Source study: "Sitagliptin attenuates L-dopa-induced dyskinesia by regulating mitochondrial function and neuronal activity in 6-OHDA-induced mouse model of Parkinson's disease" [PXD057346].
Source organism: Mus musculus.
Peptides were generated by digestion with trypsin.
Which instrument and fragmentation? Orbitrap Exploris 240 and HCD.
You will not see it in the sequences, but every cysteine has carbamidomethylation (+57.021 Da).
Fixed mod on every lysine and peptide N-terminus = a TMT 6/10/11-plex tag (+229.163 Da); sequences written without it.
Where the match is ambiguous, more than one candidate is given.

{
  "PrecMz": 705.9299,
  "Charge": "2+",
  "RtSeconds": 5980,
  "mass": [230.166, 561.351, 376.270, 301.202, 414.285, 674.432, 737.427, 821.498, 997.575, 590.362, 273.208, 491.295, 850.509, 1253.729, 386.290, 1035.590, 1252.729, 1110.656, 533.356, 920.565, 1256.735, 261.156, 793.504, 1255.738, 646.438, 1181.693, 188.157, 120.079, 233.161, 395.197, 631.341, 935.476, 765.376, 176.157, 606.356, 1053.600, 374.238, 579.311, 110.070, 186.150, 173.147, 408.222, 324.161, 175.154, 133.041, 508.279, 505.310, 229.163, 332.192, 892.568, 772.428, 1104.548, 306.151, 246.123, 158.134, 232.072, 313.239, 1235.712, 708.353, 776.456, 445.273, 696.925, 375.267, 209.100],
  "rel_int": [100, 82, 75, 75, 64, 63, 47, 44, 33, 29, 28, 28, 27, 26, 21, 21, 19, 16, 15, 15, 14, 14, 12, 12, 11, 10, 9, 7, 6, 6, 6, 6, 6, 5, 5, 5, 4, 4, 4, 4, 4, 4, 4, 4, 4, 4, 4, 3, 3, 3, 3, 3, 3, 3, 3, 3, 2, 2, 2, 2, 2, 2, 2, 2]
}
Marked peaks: 376.270 [y(1)], 491.295 [y(2)], 590.362 [y(3)], 737.427 [y(4)], 850.509 [y(5)], 997.575 [y(6)], 1110.656 [y(7)], 301.202 [b(1)], 414.285 [b(2)], 561.351 [b(3)], 674.432 [b(4)], 821.498 [b(5)], 920.565 [b(6)], 1035.590 [b(7)], 273.208 [a(1)], 386.290 [a(2)], 533.356 [a(3)], 646.438 [a(4)], 793.504 [a(5)], 892.568 [a(6)], 696.925 [precursor-H2O²⁺], 233.161 [internal-IF-CO], 261.156 [internal-IF], 374.238 [internal-IFL], 408.222 [internal-FLF], 120.079 [immonium F], 230.166 [tag ion]
Proposed peptide: AIFLFVDK (99%)
Modified residues: only the fixed ones | Monoisotopic mass: 1409.8688 Da | Precursor mass error: -16.7 ppm | Matched intensity: 81% | Cleavages seen: 7 of 7 | Measured neutral mass: 1409.845 Da | Order taken from the database: none